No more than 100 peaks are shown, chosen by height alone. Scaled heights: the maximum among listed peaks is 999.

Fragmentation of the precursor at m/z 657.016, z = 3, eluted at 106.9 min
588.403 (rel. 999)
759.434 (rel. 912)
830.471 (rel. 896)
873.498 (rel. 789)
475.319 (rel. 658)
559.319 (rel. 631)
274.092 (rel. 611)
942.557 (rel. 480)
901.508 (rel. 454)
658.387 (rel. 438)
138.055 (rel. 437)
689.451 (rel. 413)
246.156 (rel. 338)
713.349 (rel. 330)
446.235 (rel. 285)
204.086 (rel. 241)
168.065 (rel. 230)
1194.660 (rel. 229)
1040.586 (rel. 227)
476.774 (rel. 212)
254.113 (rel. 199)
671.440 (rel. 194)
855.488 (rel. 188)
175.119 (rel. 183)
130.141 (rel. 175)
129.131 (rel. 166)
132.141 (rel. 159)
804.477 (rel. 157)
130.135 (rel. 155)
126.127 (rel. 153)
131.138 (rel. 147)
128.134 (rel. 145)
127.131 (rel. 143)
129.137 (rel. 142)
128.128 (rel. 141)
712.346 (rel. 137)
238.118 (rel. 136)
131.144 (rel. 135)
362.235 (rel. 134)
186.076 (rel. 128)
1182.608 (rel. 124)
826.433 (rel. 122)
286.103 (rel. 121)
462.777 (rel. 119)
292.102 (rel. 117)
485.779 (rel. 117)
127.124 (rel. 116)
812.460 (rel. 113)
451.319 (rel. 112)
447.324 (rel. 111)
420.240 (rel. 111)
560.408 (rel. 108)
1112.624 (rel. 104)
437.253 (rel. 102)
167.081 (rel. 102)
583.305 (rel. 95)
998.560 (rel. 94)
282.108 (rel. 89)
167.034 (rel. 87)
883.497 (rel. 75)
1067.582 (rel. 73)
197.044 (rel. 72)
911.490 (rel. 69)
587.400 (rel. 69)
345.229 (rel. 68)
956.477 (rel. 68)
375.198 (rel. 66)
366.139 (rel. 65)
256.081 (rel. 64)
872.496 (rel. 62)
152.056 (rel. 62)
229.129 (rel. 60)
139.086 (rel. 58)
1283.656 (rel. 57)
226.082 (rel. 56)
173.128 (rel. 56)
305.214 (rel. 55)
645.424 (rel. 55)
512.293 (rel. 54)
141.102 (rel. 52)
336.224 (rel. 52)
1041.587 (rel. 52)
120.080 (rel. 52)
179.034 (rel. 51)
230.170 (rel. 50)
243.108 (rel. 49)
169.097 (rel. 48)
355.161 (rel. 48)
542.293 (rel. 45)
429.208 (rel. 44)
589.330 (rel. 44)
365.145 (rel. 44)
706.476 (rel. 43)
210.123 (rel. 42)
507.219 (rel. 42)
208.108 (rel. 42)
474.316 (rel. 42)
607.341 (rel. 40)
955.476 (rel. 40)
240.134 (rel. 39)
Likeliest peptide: (tmtpro)-GLLTDS(ph)PAATVLAEAR
P(correct): 0.99
Alternative assignments: none in contention
Backbone bonds with an ion: 14 of 15 | Protein match: Pleckstrin homology-like domain family B member 1 (Phldb1, Q6PDH0) | Location: 330-345 | Organism: Mus musculus | Precursor neutral mass: 1968.026 Da | Order taken from the database: T10-V11
Explained peaks: 175.12 y1 | 246.16 y2 | 375.20 y3 | 446.24 y4 | 559.32 y5 | 759.43 y7 | 830.47 y8 | 901.51 y9 | 998.56 y10 | 362.24 b1 | 475.32 b2 | 588.40 b3 | 689.45 b4 | 804.48 b5 | 229.13 y2-NH3 | 429.21 y4-NH3 | 542.29 y5-NH3 | 812.46 y8-H2O | 883.50 y9-H2O | 1067.58 y11-H3PO4 | 1182.61 y12-H3PO4 | 1283.66 y13-H3PO4 | 671.44 b4-H2O | 873.50 b6-H3PO4 | 1112.62 b9-H3PO4 | 447.32 a2 | 560.41 a3 | 141.10 int(PA-CO) | 169.10 int(PA) | 240.13 int(PAA) | 305.21 whole tag | 126.13 reporter | 127.12 reporter | 127.13 reporter | 128.13 reporter | 128.13 reporter | 129.13 reporter | 129.14 reporter | 130.14 reporter | 130.14 reporter | 131.14 reporter | 131.14 reporter | 132.14 reporter

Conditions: Taxonomy: Mus musculus. The peptides come from proteins digested with trypsin. Spectra were acquired on Orbitrap Fusion Lumos.